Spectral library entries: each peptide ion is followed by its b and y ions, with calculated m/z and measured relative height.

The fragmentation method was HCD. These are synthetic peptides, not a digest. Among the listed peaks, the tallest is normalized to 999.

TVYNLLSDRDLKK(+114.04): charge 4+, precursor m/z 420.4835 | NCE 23
201.123(270)(b(2)) 251.671(90)(y(3)(2+)) 261.156(50)(y(1))
364.187(30)(b(3)) 387.235(20)(y(5)(2+)) 389.251(30)(y(2))
401.235(10)(y(9)(3+)) 439.249(10)(y(10)(3+)) 444.749(30)(y(6)(2+))
478.230(120)(b(4)) 488.265(999)(y(7)(2+)) 493.604(360)(y(11)(3+))
502.335(20)(y(3)) 526.626(20)(y(12)(3+)) 544.807(470)(y(8)(2+))
589.296(20)(b(10)(2+)) 591.314(130)(b(5)) 601.349(559)(y(9)(2+))
658.370(380)(y(10)(2+)) 739.902(40)(y(11)(2+))

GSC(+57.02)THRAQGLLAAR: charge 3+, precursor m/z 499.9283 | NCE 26
145.061(90)(b(2)) 175.119(170)(y(1)) 305.091(50)(b(3))
317.193(130)(y(3)) 350.153(130)(b(6)(2+)) 385.672(110)(b(7)(2+))
430.277(250)(y(4)) 449.701(220)(b(8)(2+)) 478.212(100)(b(9)(2+))
478.293(420)(y(9)(2+)) 534.754(150)(b(10)(2+)) 543.198(50)(b(5))
543.361(60)(y(5)) 546.823(829)(y(10)(2+)) 591.296(60)(b(11)(2+))
597.347(999)(y(11)(2+)) 600.383(350)(y(6)) 626.814(100)(b(12)(2+))
662.333(20)(b(13)(2+)) 677.362(689)(y(12)(2+)) 728.441(60)(y(7))
770.336(20)(b(7)) 799.478(110)(y(8))

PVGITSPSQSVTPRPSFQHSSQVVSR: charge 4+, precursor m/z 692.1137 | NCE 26
175.119(14)(y(1)) 197.128(361)(b(2)) 254.150(347)(b(3))
361.219(28)(y(3)) 367.234(264)(b(4)) 450.238(83)(y(8)(2+))
460.288(28)(y(4)) 468.282(97)(b(5)) 514.268(14)(y(9)(2+))
555.314(83)(b(6)) 588.346(28)(y(5)) 633.666(28)(y(17)(3+))
668.681(55)(b(19)(3+)) 675.378(111)(y(6)) 697.692(42)(b(20)(3+))
705.363(55)(y(19)(3+)) 726.703(28)(b(21)(3+)) 737.714(999)(y(20)(3+))
762.410(194)(y(7)) 766.724(500)(y(21)(3+)) 769.389(28)(b(22)(3+))
800.407(569)(y(22)(3+)) 806.421(180)(y(14)(2+)) 835.435(14)(b(24)(3+))
838.102(55)(y(23)(3+)) 856.945(236)(y(15)(2+)) 857.109(486)(y(24)(3+))
869.960(14)(b(17)(2+)) 890.132(69)(y(25)(3+)) 899.469(55)(y(8))
906.479(153)(y(16)(2+)) 933.989(55)(b(18)(2+)) 949.995(278)(y(17)(2+))
1014.024(97)(y(18)(2+)) 1057.541(97)(y(19)(2+)) 1106.067(333)(y(20)(2+))
1149.583(97)(y(21)(2+)) 1200.107(55)(y(22)(2+))

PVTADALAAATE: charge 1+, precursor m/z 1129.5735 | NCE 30
197.128(290)(b(2)) 298.176(529)(b(3)) 369.213(350)(b(4))
484.240(999)(b(5)) 555.277(919)(b(6)) 668.361(699)(b(7))
739.398(559)(b(8)) 810.436(400)(b(9)) 881.473(140)(b(10))

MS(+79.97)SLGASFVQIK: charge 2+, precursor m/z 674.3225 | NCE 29
147.113(220)(y(1)) 260.197(150)(y(2)) 299.046(70)(b(2))
386.078(30)(b(3)) 388.255(130)(y(3)) 487.324(110)(y(4))
499.162(30)(b(4)) 634.392(110)(y(5)) 721.424(420)(y(6))
792.461(230)(y(7)) 849.483(999)(y(8)) 962.567(180)(y(9))
1049.599(90)(y(10)) 1216.597(30)(y(11))